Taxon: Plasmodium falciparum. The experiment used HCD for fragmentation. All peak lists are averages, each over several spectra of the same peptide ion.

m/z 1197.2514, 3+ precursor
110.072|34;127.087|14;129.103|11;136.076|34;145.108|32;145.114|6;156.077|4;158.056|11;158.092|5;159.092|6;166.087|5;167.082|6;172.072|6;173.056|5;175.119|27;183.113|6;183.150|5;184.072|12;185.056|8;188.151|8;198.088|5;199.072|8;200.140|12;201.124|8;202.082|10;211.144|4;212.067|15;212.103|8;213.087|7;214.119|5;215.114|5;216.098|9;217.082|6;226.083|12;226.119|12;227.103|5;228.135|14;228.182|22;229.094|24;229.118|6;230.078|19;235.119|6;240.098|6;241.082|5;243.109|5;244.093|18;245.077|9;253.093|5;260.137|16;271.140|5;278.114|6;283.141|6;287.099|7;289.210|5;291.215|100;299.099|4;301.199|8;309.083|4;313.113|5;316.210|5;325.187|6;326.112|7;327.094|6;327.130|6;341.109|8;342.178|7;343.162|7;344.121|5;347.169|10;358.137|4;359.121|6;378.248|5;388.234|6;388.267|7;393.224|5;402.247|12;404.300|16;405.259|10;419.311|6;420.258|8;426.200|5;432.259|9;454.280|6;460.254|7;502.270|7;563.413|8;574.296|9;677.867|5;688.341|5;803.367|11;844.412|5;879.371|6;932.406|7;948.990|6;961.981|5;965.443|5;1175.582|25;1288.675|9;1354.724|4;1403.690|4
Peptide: (itraq4)-DSLNNDEFVENNLEK(itraq4)HDIPLNTNNEFAR, probability 0.99
Formula: C148[13C]6H237N43[15N]2O54
Calculated monoisotopic mass: 3588.7325 Da
Matched intensity: 23%
Residues the ladder does not order: F8-H16, P19-L20, T22-E25, F26-A27
Assigned peaks: [(110.072, "immonium H"), (145.108, "intact tag"), (158.092, "y1-NH3"), (175.119, "y1"), (260.137, "b1"), (347.169, "b2"), (393.224, "y3"), (426.200, "y7 2+"), (432.259, "a3"), (460.254, "b3"), (574.296, "b4"), (688.341, "b5"), (803.367, "b6"), (932.406, "b7"), (965.443, "y8"), (1175.582, "y10"), (1288.675, "y11"), (1403.690, "y12")]